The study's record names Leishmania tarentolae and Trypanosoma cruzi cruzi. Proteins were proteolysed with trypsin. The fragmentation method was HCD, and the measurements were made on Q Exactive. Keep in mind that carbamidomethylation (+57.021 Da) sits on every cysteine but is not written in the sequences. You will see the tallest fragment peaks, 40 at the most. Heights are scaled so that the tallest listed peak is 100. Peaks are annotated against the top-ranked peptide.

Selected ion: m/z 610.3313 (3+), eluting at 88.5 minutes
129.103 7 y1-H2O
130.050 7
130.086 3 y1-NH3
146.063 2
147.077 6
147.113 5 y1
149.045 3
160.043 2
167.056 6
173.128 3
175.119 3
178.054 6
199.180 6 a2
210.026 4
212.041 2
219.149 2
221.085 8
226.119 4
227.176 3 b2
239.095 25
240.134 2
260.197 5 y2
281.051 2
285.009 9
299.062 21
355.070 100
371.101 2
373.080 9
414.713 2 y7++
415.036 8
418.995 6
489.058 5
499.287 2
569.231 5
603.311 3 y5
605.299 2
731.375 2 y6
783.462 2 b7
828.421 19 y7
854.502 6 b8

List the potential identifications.
IIEKGLEAFPQNNDLK
Probability: 0.99
Alternatives: -

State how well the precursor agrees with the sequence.
Calculated m/z: 610.3316; error: -0.5 ppm.

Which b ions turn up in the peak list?
b2, b7 and b8.

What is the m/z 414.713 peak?
Peak m/z 414.713 -> y7++: the last 7 residues (PQNNDLK), charge 2+.

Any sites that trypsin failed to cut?
The chain stayed uncut after K4, which makes 1.